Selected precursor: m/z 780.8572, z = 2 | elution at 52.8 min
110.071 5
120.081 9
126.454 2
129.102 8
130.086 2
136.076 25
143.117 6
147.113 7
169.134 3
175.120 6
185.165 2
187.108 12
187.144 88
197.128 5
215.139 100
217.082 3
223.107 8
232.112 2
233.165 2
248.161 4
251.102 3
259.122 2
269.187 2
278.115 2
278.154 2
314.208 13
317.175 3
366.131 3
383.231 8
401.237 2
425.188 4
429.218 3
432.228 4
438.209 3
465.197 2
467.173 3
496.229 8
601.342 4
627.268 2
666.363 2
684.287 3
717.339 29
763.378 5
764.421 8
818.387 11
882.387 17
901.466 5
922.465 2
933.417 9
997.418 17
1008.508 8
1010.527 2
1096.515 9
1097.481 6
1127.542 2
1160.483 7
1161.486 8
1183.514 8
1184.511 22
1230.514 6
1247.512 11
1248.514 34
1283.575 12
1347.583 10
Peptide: TLVSYDTPGMAM(+15.99)MK
Confidence: highly likely, 95%
Not ruled out: TLVSYDTPGMAMM(+15.99)K, less likely, 5%
Modified residues: oxidation on M12
Elemental formula: C66H109N15O22S3
Calculated monoisotopic mass: 1559.7034 Da
Mass error: -2.3 ppm
Bond coverage: 11 of 13
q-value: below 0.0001
Protein: chitinase (SMACR_06074, A0A8S8ZG41)
Residues: 450-463
Measured neutral mass: 1559.700 Da
Residues whose order the peaks leave open: T1-L2, T7-P8
Peak annotations, assuming the first: 129.102: y1-H2O, 130.086: y1-NH3, 136.076: imm Y, 147.113: y1, 187.108: internal VS, 187.144: a2, 197.128: b2-H2O, 215.139: b2, 217.082: internal DT, 223.107: internal SY-CO, 251.102: internal SY, 278.154: y2, 314.208: b3, 366.131: internal SYD, 383.231: b4-H2O, 401.237: b4, 425.188: y3, 432.228: y4-CH4SO, 465.197: internal VSYD, 496.229: y4, 627.268: y5, 684.287: y6, 717.339: y7-CH4SO, 818.387: y8-CH4SO, 882.387: y8, 933.417: y9-CH4SO, 997.418: y9, 1160.483: y10, 1161.486: y10 13C, 1183.514: y11-CH4SO, 1247.512: y11, 1283.575: b12

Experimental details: Species sampled: Sordaria macrospora. Conditions of this sample: strain: R19027 (wild type); genotype: wild type; genome: PRJNA391581; material: mycelium; time: 7 days; medium: BMM liquid medium; method: trypsin digestion, pH 8. Protease used: trypsin.